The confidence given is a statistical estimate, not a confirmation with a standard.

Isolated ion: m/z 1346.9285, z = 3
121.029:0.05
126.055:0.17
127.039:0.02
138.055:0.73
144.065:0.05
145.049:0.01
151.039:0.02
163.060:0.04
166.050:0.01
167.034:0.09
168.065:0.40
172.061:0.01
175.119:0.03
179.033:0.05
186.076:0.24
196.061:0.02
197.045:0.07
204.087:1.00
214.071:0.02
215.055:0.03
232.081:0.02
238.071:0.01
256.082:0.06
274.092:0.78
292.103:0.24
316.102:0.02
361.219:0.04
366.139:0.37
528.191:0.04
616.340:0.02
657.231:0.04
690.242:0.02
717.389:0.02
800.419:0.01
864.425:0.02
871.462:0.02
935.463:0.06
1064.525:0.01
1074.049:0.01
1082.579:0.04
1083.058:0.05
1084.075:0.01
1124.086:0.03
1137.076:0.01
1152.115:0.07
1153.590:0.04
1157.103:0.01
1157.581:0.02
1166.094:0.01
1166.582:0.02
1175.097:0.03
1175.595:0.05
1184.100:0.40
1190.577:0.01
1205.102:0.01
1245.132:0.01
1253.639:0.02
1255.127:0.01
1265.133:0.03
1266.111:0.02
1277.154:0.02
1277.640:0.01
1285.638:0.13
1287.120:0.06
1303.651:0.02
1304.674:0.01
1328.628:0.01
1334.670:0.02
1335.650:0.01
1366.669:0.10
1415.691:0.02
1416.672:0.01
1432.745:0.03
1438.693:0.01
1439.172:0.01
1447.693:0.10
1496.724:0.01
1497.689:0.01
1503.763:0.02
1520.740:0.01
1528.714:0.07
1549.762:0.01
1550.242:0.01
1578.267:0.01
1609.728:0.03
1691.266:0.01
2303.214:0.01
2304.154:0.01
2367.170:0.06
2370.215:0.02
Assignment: KTLSWTM(+15.99)APSALGVMN(+1872.65)VSVR picked at isotope +2 (confidence 90%)
Modifications: oxidation on M7 and an N-glycan of composition HexNAc3Hex6NeuAc1 on N16
Matched intensity: 75%
Cleavages seen: 8 of 19
Measured neutral mass: 4037.764 Da (M+2 peak)
Peak assignments: 138.055 = ox HexNAc fragment, 144.065 = ox HexNAc fragment, 168.065 = ox HexNAc-2H2O, 175.119 = y1, 186.076 = ox HexNAc-H2O, 204.087 = ox HexNAc, 274.092 = ox NeuAc-H2O, 292.103 = ox NeuAc, 361.219 = y3, 366.139 = ox HexHexNAc, 528.191 = ox Hex2HexNAc, 616.340 = b5, 657.231 = ox HexHexNAcNeuAc, 717.389 = b6, 864.425 = b7, 871.462 = b8-CH4SO, 935.463 = b8, 1082.579 = Y0 2+, 1184.100 = Y1 2+, 1190.577 = b11, 1285.638 = b12-H2O, 1303.651 = b12, 1366.669 = Y3 2+, 1447.693 = Y4 2+, 1528.714 = Y5 2+, 2367.170 = Y1

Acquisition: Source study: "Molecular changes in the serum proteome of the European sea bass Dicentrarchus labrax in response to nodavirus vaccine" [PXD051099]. The sample originates from Dicentrarchus labrax. Enzyme: trypsin. Instrument of acquisition: Orbitrap Exploris 480.